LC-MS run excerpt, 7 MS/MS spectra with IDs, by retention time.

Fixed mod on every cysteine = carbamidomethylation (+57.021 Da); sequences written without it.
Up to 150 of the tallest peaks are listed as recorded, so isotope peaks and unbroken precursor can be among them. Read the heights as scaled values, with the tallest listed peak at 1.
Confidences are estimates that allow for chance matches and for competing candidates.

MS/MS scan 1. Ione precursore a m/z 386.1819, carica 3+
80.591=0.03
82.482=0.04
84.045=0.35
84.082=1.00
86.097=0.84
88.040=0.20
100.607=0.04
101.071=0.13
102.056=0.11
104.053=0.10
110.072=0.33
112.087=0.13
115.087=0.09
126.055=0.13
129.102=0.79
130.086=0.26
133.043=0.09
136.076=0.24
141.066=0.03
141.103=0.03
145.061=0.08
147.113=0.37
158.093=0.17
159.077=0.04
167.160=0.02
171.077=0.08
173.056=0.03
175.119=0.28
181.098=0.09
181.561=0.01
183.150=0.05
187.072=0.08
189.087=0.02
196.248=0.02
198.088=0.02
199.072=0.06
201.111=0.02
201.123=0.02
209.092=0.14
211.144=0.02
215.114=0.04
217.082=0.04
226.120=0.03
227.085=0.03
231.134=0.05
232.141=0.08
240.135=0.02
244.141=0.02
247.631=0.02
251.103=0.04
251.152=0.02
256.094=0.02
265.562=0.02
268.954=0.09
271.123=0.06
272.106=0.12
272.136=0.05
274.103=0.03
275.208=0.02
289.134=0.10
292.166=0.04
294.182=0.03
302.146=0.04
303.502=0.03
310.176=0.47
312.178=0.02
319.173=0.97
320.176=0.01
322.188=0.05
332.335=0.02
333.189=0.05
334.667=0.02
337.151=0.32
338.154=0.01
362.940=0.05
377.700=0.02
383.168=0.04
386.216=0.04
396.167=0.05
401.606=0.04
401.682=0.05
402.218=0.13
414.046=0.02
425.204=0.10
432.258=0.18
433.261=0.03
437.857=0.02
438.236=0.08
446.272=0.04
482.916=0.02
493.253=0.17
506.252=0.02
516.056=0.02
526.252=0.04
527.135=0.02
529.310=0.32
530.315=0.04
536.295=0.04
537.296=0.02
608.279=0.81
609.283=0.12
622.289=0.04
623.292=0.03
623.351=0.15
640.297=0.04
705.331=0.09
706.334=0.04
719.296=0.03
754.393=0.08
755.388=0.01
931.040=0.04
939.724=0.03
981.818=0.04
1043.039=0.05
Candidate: ESGEMGKGSFK (confidence 0.90); alternatively CKIDGGTDYK (confidence 0.05)
Explained intensity: 28%
Stretches of unproven order: E1-S2, G6-K7, G8-S9
Assignments (top candidate): 84.045 -> imm E-H2O, 84.082 -> imm K-NH3, 102.056 -> a1, 104.053 -> imm M, 129.102 -> y1-H2O, 130.086 -> y1-NH3, 147.113 -> y1, 189.087 -> a2, 199.072 -> b2-H2O, 217.082 -> b2, 256.094 -> b3-H2O, 274.103 -> b3, 294.182 -> y2, 312.178 -> y6++, 377.700 -> y7++, 438.236 -> y4, 623.351 -> y6, 719.296 -> b7, 754.393 -> y7

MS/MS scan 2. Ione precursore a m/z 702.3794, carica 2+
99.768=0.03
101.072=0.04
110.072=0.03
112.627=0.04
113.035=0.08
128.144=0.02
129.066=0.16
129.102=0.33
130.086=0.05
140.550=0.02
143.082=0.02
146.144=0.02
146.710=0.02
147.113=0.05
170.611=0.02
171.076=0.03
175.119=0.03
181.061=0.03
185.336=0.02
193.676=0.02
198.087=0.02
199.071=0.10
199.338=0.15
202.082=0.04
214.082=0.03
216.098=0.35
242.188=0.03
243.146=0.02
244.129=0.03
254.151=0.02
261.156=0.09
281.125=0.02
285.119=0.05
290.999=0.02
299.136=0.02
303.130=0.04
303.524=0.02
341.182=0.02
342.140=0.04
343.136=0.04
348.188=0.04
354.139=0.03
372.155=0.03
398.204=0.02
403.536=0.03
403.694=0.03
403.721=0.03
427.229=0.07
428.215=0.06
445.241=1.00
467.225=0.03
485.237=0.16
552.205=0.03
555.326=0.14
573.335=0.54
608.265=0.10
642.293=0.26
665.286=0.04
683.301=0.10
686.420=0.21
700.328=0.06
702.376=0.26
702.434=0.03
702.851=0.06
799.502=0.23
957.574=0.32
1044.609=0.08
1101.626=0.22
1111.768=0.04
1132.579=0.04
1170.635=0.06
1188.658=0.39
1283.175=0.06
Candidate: TNSGSGTLIKPSNK (confidence 0.99)
Explained intensity: 70%
Stretches of unproven order: T1-N2, G6-T7
Assignments: 129.102 -> y1-H2O, 130.086 -> y1-NH3, 147.113 -> y1, 198.087 -> b2-H2O, 199.071 -> b2-NH3, 202.082 -> int. NS, 216.098 -> b2, 242.188 -> int. IK, 243.146 -> y2-H2O, 244.129 -> y2-NH3, 261.156 -> y2, 281.125 -> int. PSN-H2O, 285.119 -> b3-H2O, 299.136 -> int. PSN, 303.130 -> b3, 342.140 -> b4-H2O, 348.188 -> y3, 427.229 -> y4-H2O, 428.215 -> y4-NH3, 445.241 -> y4, 555.326 -> y5-H2O, 573.335 -> y5, 686.420 -> y6, 700.328 -> b8-H2O, 702.376 -> parent++, 799.502 -> y7, 957.574 -> y9, 1044.609 -> y10, 1101.626 -> y11, 1188.658 -> y12

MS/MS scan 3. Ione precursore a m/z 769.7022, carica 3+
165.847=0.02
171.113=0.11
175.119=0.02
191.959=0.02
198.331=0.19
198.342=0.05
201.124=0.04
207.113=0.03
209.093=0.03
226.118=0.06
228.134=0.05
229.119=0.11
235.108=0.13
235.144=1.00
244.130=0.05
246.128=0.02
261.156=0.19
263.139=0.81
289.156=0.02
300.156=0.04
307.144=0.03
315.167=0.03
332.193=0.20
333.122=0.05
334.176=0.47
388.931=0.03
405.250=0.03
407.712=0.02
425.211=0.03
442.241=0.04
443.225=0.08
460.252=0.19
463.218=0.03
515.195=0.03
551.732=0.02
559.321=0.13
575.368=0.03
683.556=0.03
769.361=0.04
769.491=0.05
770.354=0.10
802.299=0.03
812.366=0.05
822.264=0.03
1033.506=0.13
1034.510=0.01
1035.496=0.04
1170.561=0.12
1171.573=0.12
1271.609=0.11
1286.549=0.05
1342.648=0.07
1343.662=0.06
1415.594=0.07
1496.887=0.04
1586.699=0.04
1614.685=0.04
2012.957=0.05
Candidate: VYAVEASNMATHCNSLVQANK (confidence 0.99)
Explained intensity: 77%
Protein: Probable histone-arginine methyltransferase CARM1 (CARM1, A0A3Q0KHE7)
Stretches of unproven order: V1-Y2, V4-M9, C13-L16, N20-K21
Assignments: 171.113 -> int. AV, 201.124 -> int. SL, 207.113 -> int. YA-CO, 228.134 -> int. VQ, 229.119 -> int. VE, 235.108 -> int. YA, 235.144 -> a2, 244.130 -> y2-NH3, 261.156 -> y2, 263.139 -> b2, 300.156 -> int. AVE, 315.167 -> y3-NH3, 332.193 -> y3, 333.122 -> int. SNM, 334.176 -> b3, 442.241 -> y4-H2O, 443.225 -> y4-NH3, 460.252 -> y4, 463.218 -> int. YAVE, 559.321 -> y5, 1033.506 -> y9, 1034.510 -> y9 13C, 1170.561 -> y10, 1171.573 -> y10 13C, 1271.609 -> y11, 1342.648 -> y12, 1343.662 -> y12 13C

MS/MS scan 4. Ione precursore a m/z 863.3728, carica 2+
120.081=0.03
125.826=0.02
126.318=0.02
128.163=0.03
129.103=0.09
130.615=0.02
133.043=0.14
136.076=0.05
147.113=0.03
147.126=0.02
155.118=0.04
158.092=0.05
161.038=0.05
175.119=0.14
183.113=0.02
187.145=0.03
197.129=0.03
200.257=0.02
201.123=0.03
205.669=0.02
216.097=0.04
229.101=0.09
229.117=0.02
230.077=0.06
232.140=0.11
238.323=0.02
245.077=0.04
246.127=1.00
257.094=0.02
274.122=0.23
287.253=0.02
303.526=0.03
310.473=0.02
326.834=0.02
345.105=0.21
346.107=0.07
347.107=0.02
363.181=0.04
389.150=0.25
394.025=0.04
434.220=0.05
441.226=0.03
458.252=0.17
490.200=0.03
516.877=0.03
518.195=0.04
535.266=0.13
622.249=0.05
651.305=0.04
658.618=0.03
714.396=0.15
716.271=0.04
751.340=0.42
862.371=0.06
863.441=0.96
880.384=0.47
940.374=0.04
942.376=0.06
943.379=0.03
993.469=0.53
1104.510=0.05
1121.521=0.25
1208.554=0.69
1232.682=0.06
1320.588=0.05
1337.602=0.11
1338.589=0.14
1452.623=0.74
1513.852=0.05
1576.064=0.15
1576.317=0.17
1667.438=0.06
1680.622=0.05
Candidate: CIDESQLESETAMGR (confidence 0.99)
Explained intensity: 61%
Protein: non-specific serine/threonine protein kinase (A0A3G6V9T0)
Stretches of unproven order: C1-I2, S9-E10
Assignments: 133.043 -> a1, 158.092 -> y1-NH3, 175.119 -> y1, 201.123 -> int. ID-CO, 216.097 -> int. SQ, 229.117 -> int. ID, 232.140 -> y2, 245.077 -> int. DE, 246.127 -> a2, 274.122 -> b2, 363.181 -> y3, 389.150 -> b3, 434.220 -> y4, 490.200 -> a4, 518.195 -> b4, 535.266 -> y5, 751.340 -> y7, 880.384 -> y8, 993.469 -> y9, 1104.510 -> y10-NH3, 1121.521 -> y10, 1208.554 -> y11, 1337.602 -> y12, 1452.623 -> y13

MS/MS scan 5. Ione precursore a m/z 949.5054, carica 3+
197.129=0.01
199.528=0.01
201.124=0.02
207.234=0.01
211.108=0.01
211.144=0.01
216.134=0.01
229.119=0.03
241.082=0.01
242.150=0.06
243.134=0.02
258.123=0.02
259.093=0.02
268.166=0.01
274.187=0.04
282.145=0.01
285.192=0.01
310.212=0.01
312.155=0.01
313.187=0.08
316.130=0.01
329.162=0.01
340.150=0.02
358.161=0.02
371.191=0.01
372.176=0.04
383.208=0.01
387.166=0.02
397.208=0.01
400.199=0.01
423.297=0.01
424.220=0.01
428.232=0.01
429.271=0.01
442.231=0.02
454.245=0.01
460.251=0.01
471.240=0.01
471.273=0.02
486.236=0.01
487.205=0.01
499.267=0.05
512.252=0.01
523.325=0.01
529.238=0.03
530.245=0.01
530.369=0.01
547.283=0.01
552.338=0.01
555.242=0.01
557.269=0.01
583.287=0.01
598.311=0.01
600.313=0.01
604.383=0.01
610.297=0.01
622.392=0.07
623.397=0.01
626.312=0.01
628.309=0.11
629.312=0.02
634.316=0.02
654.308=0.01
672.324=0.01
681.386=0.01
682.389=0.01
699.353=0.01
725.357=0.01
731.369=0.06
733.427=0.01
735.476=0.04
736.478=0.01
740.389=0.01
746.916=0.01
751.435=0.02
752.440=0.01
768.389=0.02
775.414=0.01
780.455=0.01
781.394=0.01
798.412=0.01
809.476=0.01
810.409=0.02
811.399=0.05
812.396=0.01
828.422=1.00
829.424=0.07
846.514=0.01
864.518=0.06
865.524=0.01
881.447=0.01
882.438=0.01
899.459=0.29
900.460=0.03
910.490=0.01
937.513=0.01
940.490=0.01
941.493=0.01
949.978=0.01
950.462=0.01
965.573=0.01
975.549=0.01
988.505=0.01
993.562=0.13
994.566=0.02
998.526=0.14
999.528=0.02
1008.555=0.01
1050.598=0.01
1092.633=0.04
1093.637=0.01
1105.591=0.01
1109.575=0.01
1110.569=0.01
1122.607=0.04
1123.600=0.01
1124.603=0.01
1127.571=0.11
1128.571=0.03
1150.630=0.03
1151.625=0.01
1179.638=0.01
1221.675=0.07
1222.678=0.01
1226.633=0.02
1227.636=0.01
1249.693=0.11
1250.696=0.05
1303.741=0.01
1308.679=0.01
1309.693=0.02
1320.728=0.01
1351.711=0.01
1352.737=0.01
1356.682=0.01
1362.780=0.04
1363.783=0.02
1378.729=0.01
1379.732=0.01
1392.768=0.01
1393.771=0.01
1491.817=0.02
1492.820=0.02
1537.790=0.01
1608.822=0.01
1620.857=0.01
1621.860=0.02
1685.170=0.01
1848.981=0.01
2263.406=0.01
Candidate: AAVAWEPSKPLVIEEVEVAPPSSGEVR (confidence 0.99)
Explained intensity: 77%
Protein: S-(hydroxymethyl)glutathione dehydrogenase (G4VR32)
Stretches of unproven order: A1-V3, S8-K9, P10-L11, G24-E25, V26-R27
Assignments: 201.124 -> int. EV-CO, 211.108 -> int. EV-H2O, 211.144 -> int. PL, 216.134 -> int. SK, 229.119 -> int. EV, 241.082 -> int. EE-H2O, 242.150 -> b3, 243.134 -> int. IE, 258.123 -> int. AW, 259.093 -> int. EE, 268.166 -> int. VAP, 274.187 -> y2, 282.145 -> int. PPS, 285.192 -> a4, 310.212 -> int. PLV, 313.187 -> b4, 316.130 -> int. WE, 340.150 -> int. EEV-H2O, 358.161 -> int. EEV, 372.176 -> int. IEE, 387.166 -> int. AWE, 397.208 -> int. EVAP, 423.297 -> int. PLVI, 428.232 -> int. AVAW, 442.231 -> int. EPSK, 460.251 -> y4, 471.273 -> a5, 486.236 -> int. VAWE, 487.205 -> int. EEVE, 499.267 -> b5, 523.325 -> int. PSKPL, 547.283 -> y5, 552.338 -> int. PLVIE, 555.242 -> int. PPSSGE, 600.313 -> a6, 610.297 -> b6-H2O, 622.392 -> int. PSKPLV, 623.397 -> int. PSKPLV 13C, 628.309 -> b6, 629.312 -> b6 13C, 634.316 -> y6, 681.386 -> int. PLVIEE, 682.389 -> int. PLVIEE 13C, 725.357 -> b7, 731.369 -> y7, 810.409 -> y8-H2O, 811.399 -> y8-NH3, 812.396 -> y8-NH3 13C, 828.422 -> y8, 829.424 -> y8 13C, 881.447 -> y9-H2O, 882.438 -> y9-NH3, 899.459 -> y9, 900.460 -> y9 13C, 940.490 -> b9, 941.493 -> b9 13C, 998.526 -> y10, 999.528 -> y10 13C, 1127.571 -> y11, 1128.571 -> y11 13C, 1150.630 -> b11, 1151.625 -> b11 13C, 1226.633 -> y12, 1227.636 -> y12 13C, 1249.693 -> b12, 1250.696 -> b12 13C, 1362.780 -> b13, 1363.783 -> b13 13C, 1491.817 -> b14, 1492.820 -> b14 13C, 1620.857 -> b15, 1621.860 -> b15 13C, 1848.981 -> b17

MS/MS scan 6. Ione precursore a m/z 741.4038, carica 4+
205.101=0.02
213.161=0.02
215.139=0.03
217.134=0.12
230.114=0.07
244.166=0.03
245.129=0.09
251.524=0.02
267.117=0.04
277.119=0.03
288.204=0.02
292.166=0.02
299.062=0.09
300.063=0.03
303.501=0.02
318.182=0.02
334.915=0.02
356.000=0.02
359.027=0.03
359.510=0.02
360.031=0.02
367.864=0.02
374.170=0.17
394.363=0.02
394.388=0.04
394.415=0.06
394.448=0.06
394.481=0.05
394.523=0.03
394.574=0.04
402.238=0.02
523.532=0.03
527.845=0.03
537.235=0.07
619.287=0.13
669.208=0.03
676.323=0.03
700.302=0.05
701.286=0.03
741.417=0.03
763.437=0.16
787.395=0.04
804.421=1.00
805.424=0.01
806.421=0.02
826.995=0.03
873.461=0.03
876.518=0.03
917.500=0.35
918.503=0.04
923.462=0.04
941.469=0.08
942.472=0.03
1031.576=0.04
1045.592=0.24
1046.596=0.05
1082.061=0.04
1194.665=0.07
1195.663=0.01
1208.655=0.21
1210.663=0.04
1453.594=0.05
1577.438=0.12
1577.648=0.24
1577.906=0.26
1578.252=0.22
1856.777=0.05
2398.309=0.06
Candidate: AVKLTSYLTQLPFEYYKLPFCRPK (confidence 0.90)
Explained intensity: 53%
Protein: Transmembrane 9 superfamily member (A0A5K4F0B1)
Stretches of unproven order: A1-Y7, T9-Y15, P19-R22, P23-K24
Assignments: 215.139 -> int. LT, 217.134 -> int. PF-CO, 230.114 -> int. TQ, 244.166 -> y2, 245.129 -> int. PF, 277.119 -> int. FE, 292.166 -> int. YK, 374.170 -> int. PFE, 537.235 -> int. PFEY, 700.302 -> int. PFEYY, 763.437 -> b7, 787.395 -> y6-NH3, 804.421 -> y6, 805.424 -> y6 13C, 876.518 -> b8, 917.500 -> y7, 918.503 -> y7 13C, 1045.592 -> y8, 1046.596 -> y8 13C, 1208.655 -> y9

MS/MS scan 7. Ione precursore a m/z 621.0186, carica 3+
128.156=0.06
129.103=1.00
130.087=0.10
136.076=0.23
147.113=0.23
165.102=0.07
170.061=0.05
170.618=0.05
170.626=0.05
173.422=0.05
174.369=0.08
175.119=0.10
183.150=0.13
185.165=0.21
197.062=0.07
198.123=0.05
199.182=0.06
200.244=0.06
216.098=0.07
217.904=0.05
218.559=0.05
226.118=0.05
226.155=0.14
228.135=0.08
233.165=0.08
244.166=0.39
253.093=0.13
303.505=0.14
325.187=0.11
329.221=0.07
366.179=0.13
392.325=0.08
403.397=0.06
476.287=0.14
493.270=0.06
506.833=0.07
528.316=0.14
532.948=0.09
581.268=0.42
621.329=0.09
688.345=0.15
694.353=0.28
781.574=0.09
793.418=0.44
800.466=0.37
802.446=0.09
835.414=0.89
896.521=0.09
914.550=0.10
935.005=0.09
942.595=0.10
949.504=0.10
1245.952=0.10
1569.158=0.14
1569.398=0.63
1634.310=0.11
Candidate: SKLFPLNLLFCGLNPK (confidence 0.99)
Explained intensity: 43%
Protein: Eukaryotic translation initiation factor 3 subunit M (A0A5K4F9L7)
Stretches of unproven order: S1-L3, P5-N7, G12-N14
Assignments: 129.103 -> y1-H2O, 130.087 -> y1-NH3, 147.113 -> y1, 198.123 -> b2-H2O, 226.155 -> y2-H2O, 244.166 -> y2, 325.187 -> int. PLN, 329.221 -> b3, 476.287 -> b4, 528.316 -> y5, 688.345 -> y6, 800.466 -> b7, 835.414 -> y7, 896.521 -> b8-NH3

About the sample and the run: Origin (species): Schistosoma mansoni. Sample conditions: material: esophageal fragment; time: adult, 45 days after mouse infection. Cleavage enzyme: trypsin.